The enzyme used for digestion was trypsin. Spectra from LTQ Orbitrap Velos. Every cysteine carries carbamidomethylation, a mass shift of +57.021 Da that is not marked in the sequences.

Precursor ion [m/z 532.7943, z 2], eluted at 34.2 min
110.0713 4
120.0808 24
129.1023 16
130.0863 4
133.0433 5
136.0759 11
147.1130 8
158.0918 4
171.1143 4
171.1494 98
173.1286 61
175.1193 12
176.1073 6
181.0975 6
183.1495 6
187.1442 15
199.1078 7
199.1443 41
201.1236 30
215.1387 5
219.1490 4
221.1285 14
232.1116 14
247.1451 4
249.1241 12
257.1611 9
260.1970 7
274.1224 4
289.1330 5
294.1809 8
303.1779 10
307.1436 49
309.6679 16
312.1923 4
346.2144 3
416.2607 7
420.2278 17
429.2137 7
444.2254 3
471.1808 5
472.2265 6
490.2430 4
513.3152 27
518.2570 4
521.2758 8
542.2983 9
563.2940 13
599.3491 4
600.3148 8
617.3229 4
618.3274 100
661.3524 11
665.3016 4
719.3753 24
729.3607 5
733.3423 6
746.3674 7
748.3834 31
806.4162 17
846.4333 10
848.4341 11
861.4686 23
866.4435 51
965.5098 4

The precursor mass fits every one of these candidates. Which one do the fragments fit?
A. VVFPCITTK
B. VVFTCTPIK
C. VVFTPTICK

Final answer: C, VVFTPTICK.

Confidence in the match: 0.99
Peak identities:
147.1130: y1
307.1436: y2
420.2278: y3
521.2758: y4
618.3274: y5
309.6679: y5++
719.3753: y6
866.4435: y7
965.5098: y8
199.1443: b2
346.2144: b3
129.1023: y1-H2O
130.0863: y1-NH3
289.1330: y2-H2O
600.3148: y5-H2O
848.4341: y7-H2O
171.1494: a2
171.1143: TP-CO internal
181.0975: TP-H2O internal
187.1442: TI-CO internal
199.1078: TP internal
215.1387: TI internal
219.1490: VF-CO internal
221.1285: FT-CO internal
247.1451: VF internal
249.1241: FT internal
274.1224: IC internal
294.1809: PTI-H2O internal
312.1923: PTI internal
472.2265: PTIC internal
120.0808: imm. F
133.0433: imm. C(cam)